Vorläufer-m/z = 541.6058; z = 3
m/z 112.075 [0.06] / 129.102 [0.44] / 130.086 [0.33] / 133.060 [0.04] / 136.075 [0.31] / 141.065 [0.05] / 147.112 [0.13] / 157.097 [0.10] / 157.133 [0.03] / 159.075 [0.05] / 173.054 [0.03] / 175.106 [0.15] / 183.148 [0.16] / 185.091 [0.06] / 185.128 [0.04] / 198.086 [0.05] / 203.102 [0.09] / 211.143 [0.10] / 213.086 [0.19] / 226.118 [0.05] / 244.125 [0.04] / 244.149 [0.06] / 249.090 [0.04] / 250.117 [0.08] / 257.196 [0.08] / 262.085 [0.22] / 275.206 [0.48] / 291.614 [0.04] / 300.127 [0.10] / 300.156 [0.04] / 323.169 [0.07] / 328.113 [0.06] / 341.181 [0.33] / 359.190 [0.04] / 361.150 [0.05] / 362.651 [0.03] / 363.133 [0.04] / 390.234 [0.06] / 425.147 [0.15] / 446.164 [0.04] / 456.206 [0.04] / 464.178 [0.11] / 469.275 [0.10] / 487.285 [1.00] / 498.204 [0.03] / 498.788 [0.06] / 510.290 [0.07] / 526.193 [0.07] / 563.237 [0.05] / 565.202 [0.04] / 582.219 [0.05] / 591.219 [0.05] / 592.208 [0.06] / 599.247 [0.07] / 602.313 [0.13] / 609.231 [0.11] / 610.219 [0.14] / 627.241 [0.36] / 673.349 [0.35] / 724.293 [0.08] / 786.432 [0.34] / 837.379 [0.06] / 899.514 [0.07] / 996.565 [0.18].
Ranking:
1. TTM[Oxidation]NYPIIADPDKK (0.99)
Mods: oxidation on M3
Chemical formula: C71H115N17O24S
Calculated monoisotopic mass: 1621.8022 Da
Error: -4.1 ppm
Matched intensity: 86%
Backbone bonds with an ion: 11 of 13
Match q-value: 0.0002
Source protein: Peroxiredoxin (bcp3, A0A0K2GCR5)
Observed mass: 1621.796 Da
Order taken from the database: M3-N4
Peak labels: 129.102 [y1-H2O+] | 130.086 [y1-NH3+] | 136.075 [Y immonium] | 147.112 [y1+] | 157.133 [internal IA-CO] | 175.106 [a2+] | 183.148 [internal PI-CO] | 185.091 [b2-H2O+] | 185.128 [internal IA] | 203.102 [b2+] | 211.143 [internal PI] | 213.086 [internal DP] | 244.149 [y4++] | 249.090 [internal TM[Oxidation]] | 257.196 [y2-H2O+] | 262.085 [internal M[Oxidation]N] | 275.206 [y2+] | 300.156 [internal IAD] | 328.113 [internal DPD] | 341.181 [internal PDK] | 363.133 [internal TM[Oxidation]N] | 390.234 [y3+] | 425.147 [internal M[Oxidation]NY] | 446.164 [b4-H2O+] | 456.206 [internal DPDK] | 464.178 [b4+] | 469.275 [y4-H2O+] | 487.285 [y4+] | 498.788 [y9++] | 510.290 [internal PIIAD] | 526.193 [internal TM[Oxidation]NY] | 599.247 [a5+] | 602.313 [y5+] | 609.231 [b5-H2O+] | 610.219 [b5-NH3+] | 627.241 [b5+] | 673.349 [y6+] | 724.293 [b6+] | 786.432 [y7+] | 837.379 [b7+] | 899.514 [y8+] | 996.565 [y9+]

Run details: This sample is of Nitrospira moscoviensis origin. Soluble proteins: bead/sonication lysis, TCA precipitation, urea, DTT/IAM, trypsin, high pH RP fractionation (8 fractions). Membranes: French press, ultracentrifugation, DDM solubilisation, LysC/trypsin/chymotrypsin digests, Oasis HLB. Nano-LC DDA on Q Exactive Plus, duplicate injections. Sample details: run type: fraction series; strain: M-1; genome: NZ_CP011801.1; material: cells; medium: NOB mineral salts medium with nitrite; setting: membrane bioreactor, steady state; extract: soluble protein fraction, high pH reversed-phase fractionated; fraction: high pH fraction 3. Protein cleavage by trypsin.